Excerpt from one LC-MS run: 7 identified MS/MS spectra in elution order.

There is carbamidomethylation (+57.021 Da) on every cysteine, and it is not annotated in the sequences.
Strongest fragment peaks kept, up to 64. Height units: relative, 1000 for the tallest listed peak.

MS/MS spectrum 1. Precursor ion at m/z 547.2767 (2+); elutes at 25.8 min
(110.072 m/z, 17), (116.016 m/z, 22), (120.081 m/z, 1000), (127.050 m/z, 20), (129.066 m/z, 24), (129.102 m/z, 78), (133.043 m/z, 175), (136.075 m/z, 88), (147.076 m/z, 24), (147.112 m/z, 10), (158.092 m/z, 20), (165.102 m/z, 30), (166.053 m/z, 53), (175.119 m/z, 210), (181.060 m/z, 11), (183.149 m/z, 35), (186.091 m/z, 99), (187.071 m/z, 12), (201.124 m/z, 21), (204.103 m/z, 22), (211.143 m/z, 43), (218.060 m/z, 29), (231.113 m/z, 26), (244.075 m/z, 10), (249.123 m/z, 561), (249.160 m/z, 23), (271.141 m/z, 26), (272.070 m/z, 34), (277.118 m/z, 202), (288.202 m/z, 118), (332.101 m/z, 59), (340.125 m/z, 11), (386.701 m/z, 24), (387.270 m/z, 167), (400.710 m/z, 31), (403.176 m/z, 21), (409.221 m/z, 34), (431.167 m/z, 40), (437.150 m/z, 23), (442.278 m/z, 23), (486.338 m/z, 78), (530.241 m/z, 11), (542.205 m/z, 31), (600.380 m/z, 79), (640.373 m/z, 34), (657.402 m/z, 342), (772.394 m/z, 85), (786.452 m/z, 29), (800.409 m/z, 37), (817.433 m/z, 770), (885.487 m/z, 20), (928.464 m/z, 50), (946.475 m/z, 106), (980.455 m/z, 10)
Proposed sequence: FECGNVVLR
Reliability: confident
Not ruled out: none
Theoretical neutral mass: 1092.5386 Da; Residues whose order the peaks leave open: none
Ion assignments:
* 175.119 = y1
* 288.202 = y2
* 387.270 = y3
* 486.338 = y4
* 600.380 = y5
* 657.402 = y6
* 817.433 = y7
* 409.221 = y7^2+
* 946.475 = y8
* 277.118 = b2
* 437.150 = b3
* 158.092 = y1-NH3
* 640.373 = y6-NH3
* 800.409 = y7-NH3
* 400.710 = y7-NH3^2+
* 928.464 = y8-H2O
* 249.123 = a2
* 218.060 = internal CG
* 271.141 = internal GNV
* 332.101 = internal CGN
* 431.167 = internal CGNV
* 120.081 = Imm-F
* 133.043 = Imm-C(cam)

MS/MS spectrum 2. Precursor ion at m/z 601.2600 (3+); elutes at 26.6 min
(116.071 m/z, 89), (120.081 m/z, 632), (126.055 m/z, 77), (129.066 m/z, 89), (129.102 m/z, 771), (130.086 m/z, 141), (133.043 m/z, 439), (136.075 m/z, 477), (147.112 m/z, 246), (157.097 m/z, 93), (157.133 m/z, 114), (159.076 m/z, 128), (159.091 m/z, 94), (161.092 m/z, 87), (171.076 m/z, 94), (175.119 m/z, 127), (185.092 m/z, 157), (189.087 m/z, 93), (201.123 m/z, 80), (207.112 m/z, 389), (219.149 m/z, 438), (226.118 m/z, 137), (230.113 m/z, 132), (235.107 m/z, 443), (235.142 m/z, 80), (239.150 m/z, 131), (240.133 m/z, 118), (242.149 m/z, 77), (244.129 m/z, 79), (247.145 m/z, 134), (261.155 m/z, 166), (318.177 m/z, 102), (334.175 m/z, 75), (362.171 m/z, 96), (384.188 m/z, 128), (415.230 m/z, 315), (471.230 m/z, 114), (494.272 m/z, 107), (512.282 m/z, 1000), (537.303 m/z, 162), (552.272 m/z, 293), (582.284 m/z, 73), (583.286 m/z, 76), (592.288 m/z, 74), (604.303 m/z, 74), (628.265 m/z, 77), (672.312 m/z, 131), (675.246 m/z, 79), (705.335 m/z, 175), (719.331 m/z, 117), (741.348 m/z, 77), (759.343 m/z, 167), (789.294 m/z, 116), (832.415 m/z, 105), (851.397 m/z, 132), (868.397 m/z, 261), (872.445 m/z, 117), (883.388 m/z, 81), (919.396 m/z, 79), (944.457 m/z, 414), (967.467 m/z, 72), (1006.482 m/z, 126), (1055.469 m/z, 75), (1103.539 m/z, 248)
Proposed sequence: FVDFGSTECSCPPGGGK
Reliability: probable
Not ruled out: none
Theoretical neutral mass: 1800.7447 Da; Residues whose order the peaks leave open: F1-V2, F4-E8
Ion assignments:
* 147.112 = y1
* 261.155 = y3
* 318.177 = y4
* 415.230 = y5
* 512.282 = y6
* 672.312 = y7
* 759.343 = y8
* 247.145 = b2
* 362.171 = b3
* 883.388 = b8
* 129.102 = y1-H2O
* 130.086 = y1-NH3
* 244.129 = y3-NH3
* 219.149 = a2
* 334.175 = a3
* 120.081 = Imm-F
* 133.043 = Imm-C(cam)

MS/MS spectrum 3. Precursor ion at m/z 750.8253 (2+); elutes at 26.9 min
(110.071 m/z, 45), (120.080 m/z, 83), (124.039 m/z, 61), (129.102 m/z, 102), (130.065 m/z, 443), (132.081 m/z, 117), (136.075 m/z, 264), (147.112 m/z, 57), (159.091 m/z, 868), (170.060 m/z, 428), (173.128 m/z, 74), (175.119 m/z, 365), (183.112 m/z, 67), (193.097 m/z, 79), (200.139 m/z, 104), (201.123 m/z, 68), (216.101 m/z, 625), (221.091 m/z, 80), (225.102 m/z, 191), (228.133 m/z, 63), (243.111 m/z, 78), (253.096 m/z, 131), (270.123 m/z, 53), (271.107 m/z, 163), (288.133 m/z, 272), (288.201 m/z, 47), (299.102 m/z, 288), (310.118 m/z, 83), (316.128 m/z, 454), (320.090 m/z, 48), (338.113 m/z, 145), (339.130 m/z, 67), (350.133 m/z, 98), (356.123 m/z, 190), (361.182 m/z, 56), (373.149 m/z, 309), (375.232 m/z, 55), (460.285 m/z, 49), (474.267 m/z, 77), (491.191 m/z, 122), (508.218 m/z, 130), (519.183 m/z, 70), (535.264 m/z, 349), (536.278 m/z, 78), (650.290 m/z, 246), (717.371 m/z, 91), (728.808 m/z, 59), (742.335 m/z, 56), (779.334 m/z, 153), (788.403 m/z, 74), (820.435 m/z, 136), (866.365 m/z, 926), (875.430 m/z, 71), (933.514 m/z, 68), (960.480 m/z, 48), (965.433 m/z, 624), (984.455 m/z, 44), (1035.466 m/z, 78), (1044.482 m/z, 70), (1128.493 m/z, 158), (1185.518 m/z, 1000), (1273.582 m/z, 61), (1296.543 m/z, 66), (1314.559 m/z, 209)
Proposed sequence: WEGYVSEDCSIR
Reliability: confident
Not ruled out: none
Theoretical neutral mass: 1499.6351 Da; Residues whose order the peaks leave open: none
Ion assignments:
* 175.119 = y1
* 288.201 = y2
* 375.232 = y3
* 535.264 = y4
* 650.290 = y5
* 779.334 = y6
* 866.365 = y7
* 965.433 = y8
* 1128.493 = y9
* 1185.518 = y10
* 1314.559 = y11
* 316.128 = b2
* 373.149 = b3
* 1296.543 = y11-H2O
* 288.133 = a2
* 173.128 = internal SI-CO
* 183.112 = internal SI-H2O
* 193.097 = internal GY-CO
* 201.123 = internal SI
* 221.091 = internal GY
* 350.133 = internal EGY
* 136.075 = Imm-Y
* 159.091 = Imm-W

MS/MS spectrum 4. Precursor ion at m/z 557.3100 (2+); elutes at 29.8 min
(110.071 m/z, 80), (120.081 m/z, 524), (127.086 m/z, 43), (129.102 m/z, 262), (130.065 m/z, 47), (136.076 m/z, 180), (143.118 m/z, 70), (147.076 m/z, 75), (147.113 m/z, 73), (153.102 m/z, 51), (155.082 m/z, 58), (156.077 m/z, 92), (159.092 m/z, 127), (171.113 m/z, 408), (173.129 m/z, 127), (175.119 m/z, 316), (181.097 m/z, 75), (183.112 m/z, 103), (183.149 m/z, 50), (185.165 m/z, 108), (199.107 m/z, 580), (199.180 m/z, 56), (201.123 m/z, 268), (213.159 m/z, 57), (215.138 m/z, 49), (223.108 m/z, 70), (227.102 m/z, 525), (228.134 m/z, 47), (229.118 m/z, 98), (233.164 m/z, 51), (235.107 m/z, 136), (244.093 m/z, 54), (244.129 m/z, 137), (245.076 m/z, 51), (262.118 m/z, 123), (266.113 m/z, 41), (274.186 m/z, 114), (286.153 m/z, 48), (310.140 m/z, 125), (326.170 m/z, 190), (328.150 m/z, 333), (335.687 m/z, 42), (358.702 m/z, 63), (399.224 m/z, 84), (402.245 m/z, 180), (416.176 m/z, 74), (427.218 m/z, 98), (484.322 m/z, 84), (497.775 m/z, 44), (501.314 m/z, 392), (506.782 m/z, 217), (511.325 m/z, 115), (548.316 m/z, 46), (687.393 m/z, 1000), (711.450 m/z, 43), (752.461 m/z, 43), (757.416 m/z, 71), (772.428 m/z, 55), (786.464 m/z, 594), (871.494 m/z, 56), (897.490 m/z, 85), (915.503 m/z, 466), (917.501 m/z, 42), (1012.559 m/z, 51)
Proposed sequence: TPEVWVQVR
Reliability: probable
Not ruled out: none
Theoretical neutral mass: 1112.5978 Da; Residues whose order the peaks leave open: none
Ion assignments:
* 175.119 = y1
* 274.186 = y2
* 402.245 = y3
* 501.314 = y4
* 687.393 = y5
* 786.464 = y6
* 915.503 = y7
* 1012.559 = y8
* 506.782 = y8^2+
* 199.107 = b2
* 328.150 = b3
* 427.218 = b4
* 335.687 = y5-NH3^2+
* 897.490 = y7-H2O
* 497.775 = y8-H2O^2+
* 181.097 = b2-H2O
* 310.140 = b3-H2O
* 171.113 = a2
* 399.224 = a4
* 201.123 = internal EV-CO
* 227.102 = internal PE
* 228.134 = internal VQ
* 229.118 = internal EV
* 286.153 = internal VW
* 326.170 = internal PEV
* 159.092 = Imm-W

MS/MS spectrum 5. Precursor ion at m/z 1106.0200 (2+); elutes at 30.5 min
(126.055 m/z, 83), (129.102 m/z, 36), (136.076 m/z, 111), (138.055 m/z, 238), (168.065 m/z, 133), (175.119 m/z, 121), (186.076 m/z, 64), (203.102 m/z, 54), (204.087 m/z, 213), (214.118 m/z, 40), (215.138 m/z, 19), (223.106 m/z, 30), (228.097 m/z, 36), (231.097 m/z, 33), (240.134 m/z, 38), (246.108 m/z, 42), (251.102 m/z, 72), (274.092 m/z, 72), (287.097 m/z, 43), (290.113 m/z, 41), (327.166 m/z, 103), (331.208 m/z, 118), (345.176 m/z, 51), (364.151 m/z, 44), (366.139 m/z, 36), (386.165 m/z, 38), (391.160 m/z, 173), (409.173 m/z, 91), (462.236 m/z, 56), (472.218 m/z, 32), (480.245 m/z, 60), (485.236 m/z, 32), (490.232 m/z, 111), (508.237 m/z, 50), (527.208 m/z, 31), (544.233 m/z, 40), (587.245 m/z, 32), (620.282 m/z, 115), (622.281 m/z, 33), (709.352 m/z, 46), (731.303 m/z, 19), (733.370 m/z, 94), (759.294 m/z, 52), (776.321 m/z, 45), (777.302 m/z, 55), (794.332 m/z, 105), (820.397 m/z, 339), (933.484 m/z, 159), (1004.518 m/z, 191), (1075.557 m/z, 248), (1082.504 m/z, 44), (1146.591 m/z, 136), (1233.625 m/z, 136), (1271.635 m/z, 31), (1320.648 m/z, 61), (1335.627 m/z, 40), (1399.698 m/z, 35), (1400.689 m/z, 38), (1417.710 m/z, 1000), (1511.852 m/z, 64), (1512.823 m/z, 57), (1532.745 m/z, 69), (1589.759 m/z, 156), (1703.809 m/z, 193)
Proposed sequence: YSGTVNGDPSSAAALSLCEGVR
Reliability: confident
Not ruled out: none
Theoretical neutral mass: 2210.0274 Da; Residues whose order the peaks leave open: Y1-S2, G3-T4, C18-E19, G20-V21
Ion assignments:
* 175.119 = y1
* 331.208 = y3
* 620.282 = y5
* 733.370 = y6
* 820.397 = y7
* 933.484 = y8
* 1004.518 = y9
* 1075.557 = y10
* 1146.591 = y11
* 1233.625 = y12
* 1320.648 = y13
* 1417.710 = y14
* 709.352 = y14^2+
* 1532.745 = y15
* 1589.759 = y16
* 1703.809 = y17
* 251.102 = b2
* 409.173 = b4
* 508.237 = b5
* 622.281 = b6
* 794.332 = b8
* 1399.698 = y14-H2O
* 1400.689 = y14-NH3
* 290.113 = b3-H2O
* 391.160 = b4-H2O
* 490.232 = b5-H2O
* 776.321 = b8-H2O
* 777.302 = b8-NH3
* 223.106 = a2
* 480.245 = a5
* 214.118 = internal VN
* 228.097 = internal SGT-H2O
* 246.108 = internal SGT
* 287.097 = internal NGD
* 345.176 = internal SGTV
* 386.165 = internal VNGD
* 485.236 = internal PSSAAA
* 136.076 = Imm-Y

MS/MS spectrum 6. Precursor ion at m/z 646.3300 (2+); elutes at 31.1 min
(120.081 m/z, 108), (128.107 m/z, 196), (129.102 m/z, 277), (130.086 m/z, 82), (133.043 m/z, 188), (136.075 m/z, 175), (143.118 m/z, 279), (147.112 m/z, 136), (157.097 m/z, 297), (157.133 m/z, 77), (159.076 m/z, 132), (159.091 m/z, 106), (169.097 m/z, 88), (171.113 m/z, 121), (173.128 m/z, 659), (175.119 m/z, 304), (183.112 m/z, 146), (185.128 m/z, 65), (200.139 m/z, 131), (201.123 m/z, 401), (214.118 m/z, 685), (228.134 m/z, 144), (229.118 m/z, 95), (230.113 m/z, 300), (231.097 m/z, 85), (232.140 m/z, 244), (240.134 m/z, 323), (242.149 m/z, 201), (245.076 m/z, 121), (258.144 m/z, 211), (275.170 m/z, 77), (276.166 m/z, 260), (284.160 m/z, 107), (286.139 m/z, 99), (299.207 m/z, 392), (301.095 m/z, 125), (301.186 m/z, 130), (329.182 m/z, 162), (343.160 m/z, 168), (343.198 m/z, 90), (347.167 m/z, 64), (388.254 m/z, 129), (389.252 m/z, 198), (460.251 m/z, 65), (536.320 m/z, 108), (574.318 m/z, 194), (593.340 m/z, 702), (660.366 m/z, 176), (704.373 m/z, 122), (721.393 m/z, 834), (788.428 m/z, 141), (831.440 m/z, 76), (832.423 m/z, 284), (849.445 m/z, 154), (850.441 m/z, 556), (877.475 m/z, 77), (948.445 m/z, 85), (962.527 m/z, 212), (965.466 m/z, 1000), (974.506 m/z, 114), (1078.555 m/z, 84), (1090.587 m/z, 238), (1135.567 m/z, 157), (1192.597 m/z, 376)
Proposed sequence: VGGLDEQGFLTR
Reliability: probable
Not ruled out: none
Theoretical neutral mass: 1290.6568 Da; Residues whose order the peaks leave open: none
Ion assignments:
* 175.119 = y1
* 276.166 = y2
* 389.252 = y3
* 536.320 = y4
* 593.340 = y5
* 721.393 = y6
* 850.441 = y7
* 965.466 = y8
* 1078.555 = y9
* 1135.567 = y10
* 1192.597 = y11
* 157.097 = b2
* 214.118 = b3
* 704.373 = y6-NH3
* 832.423 = y7-H2O
* 948.445 = y8-NH3
* 129.102 = a2
* 143.118 = internal GL-CO
* 171.113 = internal GL
* 228.134 = internal GGL
* 229.118 = internal LD
* 245.076 = internal DE
* 286.139 = internal GLD
* 343.160 = internal GGLD
* 120.081 = Imm-F
Probable second peptide in the scan: VTGALQFGELQK/2 at m/z 645.86, with y1 147.112, b2 201.123, b3 258.144, y2 275.170, b4 329.182, y3 388.254, y5 574.318, y7 849.445, y8 962.527, y10 1090.587

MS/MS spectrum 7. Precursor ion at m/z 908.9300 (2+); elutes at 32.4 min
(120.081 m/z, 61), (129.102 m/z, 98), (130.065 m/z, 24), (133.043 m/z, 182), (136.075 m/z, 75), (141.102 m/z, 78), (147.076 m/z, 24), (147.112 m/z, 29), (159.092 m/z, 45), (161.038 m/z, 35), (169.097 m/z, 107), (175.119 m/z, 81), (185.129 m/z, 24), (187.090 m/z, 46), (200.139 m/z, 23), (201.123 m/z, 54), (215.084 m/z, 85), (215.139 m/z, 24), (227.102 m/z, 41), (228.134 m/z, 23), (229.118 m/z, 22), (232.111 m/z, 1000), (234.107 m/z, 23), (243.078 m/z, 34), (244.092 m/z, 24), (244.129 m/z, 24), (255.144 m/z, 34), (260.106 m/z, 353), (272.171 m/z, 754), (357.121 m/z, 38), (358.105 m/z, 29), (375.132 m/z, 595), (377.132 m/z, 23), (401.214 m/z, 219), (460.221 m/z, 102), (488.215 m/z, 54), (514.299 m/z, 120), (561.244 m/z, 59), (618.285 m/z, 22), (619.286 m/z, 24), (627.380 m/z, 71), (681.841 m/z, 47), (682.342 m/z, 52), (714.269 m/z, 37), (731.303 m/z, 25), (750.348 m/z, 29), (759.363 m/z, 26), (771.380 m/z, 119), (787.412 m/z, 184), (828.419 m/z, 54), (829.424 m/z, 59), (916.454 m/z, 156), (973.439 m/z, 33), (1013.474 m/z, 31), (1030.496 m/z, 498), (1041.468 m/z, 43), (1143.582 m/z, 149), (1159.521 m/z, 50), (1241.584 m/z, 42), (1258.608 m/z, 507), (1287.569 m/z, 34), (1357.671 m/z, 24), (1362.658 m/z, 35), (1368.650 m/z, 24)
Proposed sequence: (+42.01)-RTCVDINECLLEPR
Reliability: probable
Not ruled out: none
Theoretical neutral mass: 1815.8608 Da; Residues whose order the peaks leave open: R1-T2
Ion assignments:
* 175.119 = y1
* 272.171 = y2
* 401.214 = y3
* 514.299 = y4
* 627.380 = y5
* 787.412 = y6
* 916.454 = y7
* 1030.496 = y8
* 1143.582 = y9
* 1258.608 = y10
* 1357.671 = y11
* 759.363 = y12^2+
* 255.144 = y2-NH3
* 1013.474 = y8-NH3
* 1241.584 = y10-NH3
* 750.348 = y12-H2O^2+
* 200.139 = internal IN-CO
* 201.123 = internal DI-CO
* 227.102 = internal EP
* 228.134 = internal IN
* 229.118 = internal DI
* 232.111 = internal CV-CO
* 244.092 = internal NE
* 260.106 = internal CV
* 375.132 = internal CVD
* 488.215 = internal CVDI
* 133.043 = Imm-C(cam)

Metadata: Sample organism: Homo sapiens. Dissociation method: HCD.